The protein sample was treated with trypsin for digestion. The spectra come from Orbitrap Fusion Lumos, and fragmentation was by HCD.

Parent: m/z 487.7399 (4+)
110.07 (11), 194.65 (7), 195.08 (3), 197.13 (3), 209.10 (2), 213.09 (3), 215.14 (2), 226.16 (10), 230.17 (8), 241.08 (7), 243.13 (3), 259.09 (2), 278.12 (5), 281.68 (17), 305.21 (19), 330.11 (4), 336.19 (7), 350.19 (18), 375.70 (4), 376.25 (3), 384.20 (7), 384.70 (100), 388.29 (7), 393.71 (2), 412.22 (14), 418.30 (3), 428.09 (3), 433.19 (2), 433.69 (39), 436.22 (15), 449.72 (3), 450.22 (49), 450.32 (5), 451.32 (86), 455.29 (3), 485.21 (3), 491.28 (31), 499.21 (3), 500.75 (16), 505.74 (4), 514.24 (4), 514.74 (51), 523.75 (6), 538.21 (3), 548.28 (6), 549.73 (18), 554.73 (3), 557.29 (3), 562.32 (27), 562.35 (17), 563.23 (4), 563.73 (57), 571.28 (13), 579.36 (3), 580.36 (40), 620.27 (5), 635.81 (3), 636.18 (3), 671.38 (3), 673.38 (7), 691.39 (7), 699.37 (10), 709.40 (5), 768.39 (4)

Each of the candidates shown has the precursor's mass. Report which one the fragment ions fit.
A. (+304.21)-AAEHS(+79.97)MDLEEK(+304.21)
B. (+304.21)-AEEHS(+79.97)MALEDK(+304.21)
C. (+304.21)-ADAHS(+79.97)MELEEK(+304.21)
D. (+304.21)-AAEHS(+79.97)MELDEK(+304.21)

C, i.e. (+304.21)-ADAHS(+79.97)MELEEK(+304.21). The b and y ions that match come to 7 for A, 3 for B, 13 for C and 4 for D.

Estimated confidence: very strong
Fragment annotation:
ion	m/z
imm(H)	110.07
internal-AH	209.10
internal-EL-CO	215.14
y1 2+	226.16
internal-EE-H2O	241.08
internal-EL	243.13
internal-EE	259.09
y2-H2O 2+	281.68
cleaved tag	305.21
b4 2+	350.19
b1	376.25
b5-H3PO4 2+	384.70
internal-S(+79.97)ME	428.09
b5 2+	433.69
b6-H3PO4 2+	450.22
y1	451.32
b2	491.28
b6 2+	499.21
b7-H3PO4 2+	514.74
b7-H2O 2+	554.73
b3	562.32
y2-H2O	562.35
b7 2+	563.73
b8-H3PO4 2+	571.28
y2	580.36
b8 2+	620.27
b9-H3PO4 2+	635.81
a4	671.38
y3-H2O	691.39
b4	699.37
y3	709.40
b5-H3PO4	768.39